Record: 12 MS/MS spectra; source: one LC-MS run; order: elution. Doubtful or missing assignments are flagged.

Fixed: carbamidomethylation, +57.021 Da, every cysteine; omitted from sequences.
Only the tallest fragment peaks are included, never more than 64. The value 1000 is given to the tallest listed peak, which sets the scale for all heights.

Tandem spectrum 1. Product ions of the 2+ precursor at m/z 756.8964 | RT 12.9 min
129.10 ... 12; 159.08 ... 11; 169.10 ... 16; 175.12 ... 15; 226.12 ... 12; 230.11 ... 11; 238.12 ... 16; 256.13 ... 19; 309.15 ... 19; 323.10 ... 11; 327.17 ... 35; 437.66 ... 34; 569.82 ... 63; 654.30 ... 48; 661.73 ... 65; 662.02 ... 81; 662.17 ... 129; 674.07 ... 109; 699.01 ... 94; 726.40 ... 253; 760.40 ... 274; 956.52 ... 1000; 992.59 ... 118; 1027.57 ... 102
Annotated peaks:
- y1, 175.12
- y7, 760.40
- y9, 956.52
- y10, 1027.57
- b2, 159.08
- b3, 230.11
- b4, 327.17
- b4-H2O, 309.15
- AP internal, 169.10
- PAS-H2O internal, 238.12
- PAS internal, 256.13
Peptide call: SAAPASAPVPTTASQR as its M+1 isotope
How sure: fairly confident, 90%
Mods: none
Calculated monoisotopic mass: 1510.7740 Da
Measured neutral mass: 1511.778 Da (M+1 peak)
Residues whose order the peaks leave open: S1-A2, A5-S6, P8-V9, P10-Q15

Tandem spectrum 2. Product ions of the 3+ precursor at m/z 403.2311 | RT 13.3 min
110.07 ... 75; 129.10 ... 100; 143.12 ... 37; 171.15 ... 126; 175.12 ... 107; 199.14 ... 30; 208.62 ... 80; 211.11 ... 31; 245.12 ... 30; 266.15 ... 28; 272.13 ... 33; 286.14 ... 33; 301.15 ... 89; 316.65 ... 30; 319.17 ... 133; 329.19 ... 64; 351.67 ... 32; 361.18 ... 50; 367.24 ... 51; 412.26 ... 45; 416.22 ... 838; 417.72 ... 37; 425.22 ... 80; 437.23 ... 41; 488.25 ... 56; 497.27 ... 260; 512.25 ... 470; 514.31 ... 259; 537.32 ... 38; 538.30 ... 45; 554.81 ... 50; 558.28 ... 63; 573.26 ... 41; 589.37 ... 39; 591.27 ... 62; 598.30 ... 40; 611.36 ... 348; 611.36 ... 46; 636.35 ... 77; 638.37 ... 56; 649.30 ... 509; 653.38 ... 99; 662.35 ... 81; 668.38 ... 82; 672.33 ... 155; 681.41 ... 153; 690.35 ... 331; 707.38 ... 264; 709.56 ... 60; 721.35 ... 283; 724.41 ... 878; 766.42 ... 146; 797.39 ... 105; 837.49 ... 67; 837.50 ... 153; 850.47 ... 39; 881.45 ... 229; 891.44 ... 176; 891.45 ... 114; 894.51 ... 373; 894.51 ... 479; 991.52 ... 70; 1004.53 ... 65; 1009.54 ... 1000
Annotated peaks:
- y3, 301.15
- y5, 497.27
- y6, 653.38
- y7, 724.41
- y8, 837.50
- y9, 894.51
- y10, 1009.54
- y11++, 554.81
- b2, 199.14
- y1-H2O, 129.10
- y7-NH3, 707.38
- a2, 171.15
- VDG internal, 272.13
- DGL internal, 286.14
Peptide call: VVDGLARPVD(-18.01)GK
How sure: fairly confident, 85%
Mods: dehydration on D10
Calculated monoisotopic mass: 1206.6721 Da
Measured neutral mass: 1206.671 Da
Residues whose order the peaks leave open: P8-V9, D10-K12

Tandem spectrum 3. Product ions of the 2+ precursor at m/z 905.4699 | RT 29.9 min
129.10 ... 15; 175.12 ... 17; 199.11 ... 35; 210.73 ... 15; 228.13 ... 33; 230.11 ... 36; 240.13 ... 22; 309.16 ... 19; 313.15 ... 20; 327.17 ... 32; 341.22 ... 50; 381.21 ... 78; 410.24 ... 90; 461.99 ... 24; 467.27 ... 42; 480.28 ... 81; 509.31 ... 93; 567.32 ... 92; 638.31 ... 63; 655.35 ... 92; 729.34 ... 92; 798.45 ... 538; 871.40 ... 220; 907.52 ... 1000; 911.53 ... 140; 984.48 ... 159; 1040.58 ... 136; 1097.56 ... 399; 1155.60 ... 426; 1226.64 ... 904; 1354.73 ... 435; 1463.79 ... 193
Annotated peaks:
- y1, 175.12
- y7, 798.45
- y8, 911.53
- y9, 1040.58
- y10, 1155.60
- y11, 1226.64
- y12, 1354.73
- b2, 199.11
- b3, 327.17
- b6, 655.35
- b3-H2O, 309.16
- b6-NH3, 638.31
- TNP internal, 313.15
Peptide call: (+27.99)-VAQEKADELPTTNPIR
How sure: leaning, 80%
Measured neutral mass: 1808.925 Da

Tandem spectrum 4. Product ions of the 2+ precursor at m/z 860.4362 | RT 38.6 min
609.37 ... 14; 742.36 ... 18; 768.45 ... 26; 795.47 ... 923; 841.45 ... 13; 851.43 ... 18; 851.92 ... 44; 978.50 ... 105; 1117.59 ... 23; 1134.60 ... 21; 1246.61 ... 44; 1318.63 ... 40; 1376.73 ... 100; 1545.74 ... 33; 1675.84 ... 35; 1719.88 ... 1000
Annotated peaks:
- y8, 978.50
- y9, 1134.60
- y11, 1376.73
- b6, 742.36
- b11, 1318.63
- b13, 1545.74
- y9-NH3, 1117.59
- y10-NH3, 1246.61
- precursor-H2O++, 851.43
- precursor-NH3++, 851.92
Peptide call: (+27.99)-SLDIERPTYTNLNR
How sure: doubtful, 35%
Measured neutral mass: 1718.858 Da

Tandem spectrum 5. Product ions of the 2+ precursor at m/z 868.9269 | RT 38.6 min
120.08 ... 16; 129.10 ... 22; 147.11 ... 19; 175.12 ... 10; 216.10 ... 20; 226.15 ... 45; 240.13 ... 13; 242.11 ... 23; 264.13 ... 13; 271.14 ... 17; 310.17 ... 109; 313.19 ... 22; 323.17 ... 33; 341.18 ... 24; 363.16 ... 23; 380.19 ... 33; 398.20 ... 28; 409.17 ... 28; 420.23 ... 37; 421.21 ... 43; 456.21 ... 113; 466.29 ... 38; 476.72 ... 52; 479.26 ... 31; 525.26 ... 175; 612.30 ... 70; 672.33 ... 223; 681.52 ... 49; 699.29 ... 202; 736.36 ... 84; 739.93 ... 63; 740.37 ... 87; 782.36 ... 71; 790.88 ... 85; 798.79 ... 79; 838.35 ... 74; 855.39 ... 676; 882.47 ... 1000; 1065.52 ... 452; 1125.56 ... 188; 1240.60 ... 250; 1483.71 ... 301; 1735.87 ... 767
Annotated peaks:
- y1, 147.11
- y2, 310.17
- y4, 525.26
- y5, 672.33
- y7, 882.47
- y9, 1125.56
- y10, 1240.60
- y13, 1483.71
- y14++, 790.88
- b4, 398.20
- b6, 612.30
- b7, 740.37
- b8, 855.39
- b9++, 476.72
- b10, 1065.52
- y3-H2O, 420.23
- y3-NH3, 421.21
- y14-NH3++, 782.36
- b4-H2O, 380.19
- b5-H2O, 479.26
- b8-NH3, 838.35
- a1, 129.10
- SQ internal, 216.10
- PGS internal, 242.11
- PGSV internal, 341.18
- PGSVD internal, 456.21
- PIFSQY internal, 736.36
- immonium F, 120.08
Peptide call: (+27.99)-KPGSVDQDPIFSQYK
How sure: fairly confident, 85%
Mods: formylation on the N-terminus
Calculated monoisotopic mass: 1735.8417 Da
Measured neutral mass: 1735.839 Da
Residues whose order the peaks leave open: G3-S4, S12-Q13

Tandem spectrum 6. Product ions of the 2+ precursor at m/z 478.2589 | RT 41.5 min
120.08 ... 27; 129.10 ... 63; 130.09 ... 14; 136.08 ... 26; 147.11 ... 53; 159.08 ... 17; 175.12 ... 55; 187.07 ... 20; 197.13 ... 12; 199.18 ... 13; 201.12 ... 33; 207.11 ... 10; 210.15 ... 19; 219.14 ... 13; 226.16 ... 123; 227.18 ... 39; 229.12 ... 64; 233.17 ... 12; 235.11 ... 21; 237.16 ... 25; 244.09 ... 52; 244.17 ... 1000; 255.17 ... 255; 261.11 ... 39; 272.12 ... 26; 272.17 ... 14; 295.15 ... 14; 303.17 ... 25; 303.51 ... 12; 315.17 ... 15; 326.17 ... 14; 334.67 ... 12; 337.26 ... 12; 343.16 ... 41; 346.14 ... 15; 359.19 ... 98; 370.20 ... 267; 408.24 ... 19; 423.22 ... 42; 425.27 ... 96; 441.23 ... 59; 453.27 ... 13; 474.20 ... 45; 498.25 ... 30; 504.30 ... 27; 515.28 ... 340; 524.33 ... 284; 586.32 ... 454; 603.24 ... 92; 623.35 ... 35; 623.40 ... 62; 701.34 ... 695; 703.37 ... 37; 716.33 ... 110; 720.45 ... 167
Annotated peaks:
- y1, 147.11
- y2, 244.17
- y3, 359.19
- y5, 515.28
- y6, 586.32
- y7, 701.34
- b2, 255.17
- b3, 370.20
- b4, 441.23
- b5, 498.25
- y1-H2O, 129.10
- y1-NH3, 130.09
- y2-H2O, 226.16
- b2-H2O, 237.16
- b4-H2O, 423.22
- a2, 227.18
- DA-CO internal, 159.08
- DA internal, 187.07
- LD-CO internal, 201.12
- LD internal, 229.12
- DAG internal, 244.09
- GVD internal, 272.12
- DAGV internal, 343.16
Peptide call: (+27.99)-LLDAGVDPK
How sure: fairly confident, 85%
Mods: formylation on the N-terminus
Calculated monoisotopic mass: 954.5022 Da
Measured neutral mass: 954.503 Da
Residues whose order the peaks leave open: L1-L2

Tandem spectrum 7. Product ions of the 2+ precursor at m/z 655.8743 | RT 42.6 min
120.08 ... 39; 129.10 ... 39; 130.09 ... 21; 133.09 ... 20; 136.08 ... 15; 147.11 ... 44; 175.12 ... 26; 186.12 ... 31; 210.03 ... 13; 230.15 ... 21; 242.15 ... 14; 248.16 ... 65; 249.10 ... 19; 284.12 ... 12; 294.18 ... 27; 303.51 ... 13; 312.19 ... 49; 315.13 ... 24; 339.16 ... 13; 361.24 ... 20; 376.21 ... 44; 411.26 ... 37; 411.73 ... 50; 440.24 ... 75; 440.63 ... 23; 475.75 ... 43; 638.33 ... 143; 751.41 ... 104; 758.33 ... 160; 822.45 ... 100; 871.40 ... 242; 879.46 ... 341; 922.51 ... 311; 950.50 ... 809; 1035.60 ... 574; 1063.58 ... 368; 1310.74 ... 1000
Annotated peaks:
- y1, 147.11
- y2, 248.16
- y3, 361.24
- b6, 638.33
- b7, 751.41
- b7++, 376.21
- b8, 822.45
- b8++, 411.73
- b9, 879.46
- b9++, 440.24
- b10, 950.50
- b10++, 475.75
- b11, 1063.58
- y1-H2O, 129.10
- y1-NH3, 130.09
- y2-H2O, 230.15
- a10, 922.51
- a11, 1035.60
- precursor, 1310.74
- LAG internal, 242.15
- PDA internal, 284.12
Peptide call: (+27.99)-RVPDAALAGALTK
How sure: doubtful, 30%
Measured neutral mass: 1309.734 Da

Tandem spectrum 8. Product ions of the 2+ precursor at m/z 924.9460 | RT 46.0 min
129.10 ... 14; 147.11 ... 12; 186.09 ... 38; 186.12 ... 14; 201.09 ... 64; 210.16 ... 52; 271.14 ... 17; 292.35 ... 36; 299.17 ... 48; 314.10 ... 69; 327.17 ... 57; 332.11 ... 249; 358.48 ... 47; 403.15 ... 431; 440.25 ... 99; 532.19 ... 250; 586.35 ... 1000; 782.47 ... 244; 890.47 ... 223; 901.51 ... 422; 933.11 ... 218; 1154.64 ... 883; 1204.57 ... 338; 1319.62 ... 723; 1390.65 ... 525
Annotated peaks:
- y1, 147.11
- y6, 586.35
- y8, 782.47
- y12, 1154.64
- b3, 332.11
- b4, 403.15
- b5, 532.19
- y1-H2O, 129.10
- b3-H2O, 314.10
- EA internal, 201.09
- PASA internal, 327.17
- PASAL internal, 440.25
Peptide call: (+27.99)-SSEAEYGVDTPVPASALK
How sure: tentative, 40%
Measured neutral mass: 1847.877 Da

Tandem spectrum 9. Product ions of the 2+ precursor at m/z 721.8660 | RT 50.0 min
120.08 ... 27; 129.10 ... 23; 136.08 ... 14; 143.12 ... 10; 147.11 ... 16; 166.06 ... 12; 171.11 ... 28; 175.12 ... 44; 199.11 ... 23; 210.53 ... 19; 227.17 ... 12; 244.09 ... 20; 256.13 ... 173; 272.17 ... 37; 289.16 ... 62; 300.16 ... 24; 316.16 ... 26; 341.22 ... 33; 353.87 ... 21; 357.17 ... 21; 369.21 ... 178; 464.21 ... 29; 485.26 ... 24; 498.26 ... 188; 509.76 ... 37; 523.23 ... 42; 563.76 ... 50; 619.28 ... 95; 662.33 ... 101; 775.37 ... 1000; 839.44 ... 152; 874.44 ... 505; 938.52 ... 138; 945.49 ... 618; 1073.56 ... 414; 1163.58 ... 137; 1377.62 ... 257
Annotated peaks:
- y1, 175.12
- y2, 289.16
- y5, 619.28
- y7, 775.37
- y8, 874.44
- y9, 945.49
- b2, 199.11
- b3, 256.13
- b4, 369.21
- b5, 498.26
- a2, 171.11
- a4, 341.22
- GLE internal, 300.16
- EAVG internal, 357.17
Peptide call: (+27.99)-GLGLEAVGVNTDNR
How sure: fairly confident, 90%
Mods: formylation on the N-terminus
Calculated monoisotopic mass: 1441.7161 Da
Measured neutral mass: 1441.717 Da
Residues whose order the peaks leave open: G1-L2, G8-V9, N10-D12

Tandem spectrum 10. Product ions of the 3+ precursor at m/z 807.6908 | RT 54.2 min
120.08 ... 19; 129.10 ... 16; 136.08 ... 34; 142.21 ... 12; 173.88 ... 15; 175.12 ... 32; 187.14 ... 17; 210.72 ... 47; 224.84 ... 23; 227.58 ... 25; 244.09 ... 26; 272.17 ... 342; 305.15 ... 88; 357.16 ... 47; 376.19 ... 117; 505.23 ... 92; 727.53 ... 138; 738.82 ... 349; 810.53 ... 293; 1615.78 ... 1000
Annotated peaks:
- y1, 175.12
- y2, 272.17
- b2, 305.15
- b3, 376.19
- b4, 505.23
- immonium Y, 136.08
Peptide call: (+27.99)-IYAEYLGGAVTCDAHHM(+15.99)TDPR
How sure: tentative, 40%
Measured neutral mass: 2420.051 Da

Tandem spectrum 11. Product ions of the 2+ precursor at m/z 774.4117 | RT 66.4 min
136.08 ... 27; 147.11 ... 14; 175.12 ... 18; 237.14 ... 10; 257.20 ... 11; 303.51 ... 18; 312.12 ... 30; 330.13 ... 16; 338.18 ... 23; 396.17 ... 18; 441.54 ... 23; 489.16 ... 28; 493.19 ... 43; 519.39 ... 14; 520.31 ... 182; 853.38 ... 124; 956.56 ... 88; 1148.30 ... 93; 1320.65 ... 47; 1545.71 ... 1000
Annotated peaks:
- y1, 147.11
- y4, 520.31
- y8, 956.56
- b3, 330.13
- b4, 493.19
- b3-H2O, 312.12
- TVH internal, 338.18
- immonium Y, 136.08
Peptide call: (+27.99)-VSDYVTVHVPYIK
How sure: tentative, 40%
Measured neutral mass: 1546.809 Da

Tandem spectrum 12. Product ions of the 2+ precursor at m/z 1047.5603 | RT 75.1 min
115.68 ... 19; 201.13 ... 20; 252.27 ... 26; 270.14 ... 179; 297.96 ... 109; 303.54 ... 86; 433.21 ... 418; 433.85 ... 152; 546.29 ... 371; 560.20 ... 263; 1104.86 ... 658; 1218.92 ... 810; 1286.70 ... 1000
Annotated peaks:
- y13, 1286.70
- b2, 270.14
- b3, 433.21
- b4, 546.29
Peptide call: (+27.99)-IQYIYVPSKEDLGAAALSK
How sure: tentative, 40%
Measured neutral mass: 2093.106 Da

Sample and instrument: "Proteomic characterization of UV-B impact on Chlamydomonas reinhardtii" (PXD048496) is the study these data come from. Organism(s): Chlamydomonas reinhardtii. Cells disrupted with glass beads; membrane-enriched pellet solubilized in SDS/Laemmli, stacked in NuPAGE gel, in-gel trypsin digestion; nanoLC-MS/MS on a C18 column with 120-min gradient, Q Exactive HF, label-free. Conditions of this sample: material: cells, membrane-enriched pellet; treatment: UV-B; time: 16 h; medium: High Salt Medium. Protein cleavage by trypsin. The instrument in this experiment was Q Exactive HF.